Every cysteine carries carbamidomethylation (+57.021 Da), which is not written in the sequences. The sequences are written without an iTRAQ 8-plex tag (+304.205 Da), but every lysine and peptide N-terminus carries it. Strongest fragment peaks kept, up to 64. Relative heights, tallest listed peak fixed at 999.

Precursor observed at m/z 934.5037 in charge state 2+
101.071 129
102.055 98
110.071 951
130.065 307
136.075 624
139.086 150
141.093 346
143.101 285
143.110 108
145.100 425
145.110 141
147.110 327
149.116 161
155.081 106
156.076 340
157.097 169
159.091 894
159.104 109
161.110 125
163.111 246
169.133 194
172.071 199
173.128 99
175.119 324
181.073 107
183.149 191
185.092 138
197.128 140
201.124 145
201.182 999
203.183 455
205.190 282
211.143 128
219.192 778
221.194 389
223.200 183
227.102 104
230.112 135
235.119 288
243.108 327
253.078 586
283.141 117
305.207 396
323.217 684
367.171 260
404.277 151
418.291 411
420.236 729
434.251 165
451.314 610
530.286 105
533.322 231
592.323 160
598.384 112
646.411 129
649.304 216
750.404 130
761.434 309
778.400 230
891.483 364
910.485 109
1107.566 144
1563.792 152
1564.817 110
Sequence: DLLDMSQYFK
Confidence: 99%
Formula: C71[13C]14H134N18[15N]2O24S
Precursor mass error: -4.4 ppm
Residues the ladder does not order: M5-Q7
Matched peaks:
101.071 → Q immonium
136.075 → Y immonium
420.236 → b1
451.314 → y1
533.322 → b2
598.384 → y2
646.411 → b3
761.434 → b4
1107.566 → b7

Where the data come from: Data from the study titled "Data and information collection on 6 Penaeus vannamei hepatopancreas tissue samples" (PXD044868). Taxonomy: Penaeus vannamei. Recorded for this sample: material: hepatopancreas; treatment: white spot syndrome virus infection; time: 12 h post infection. Proteins were cut into peptides with trypsin. The instrument was Q Exactive HF.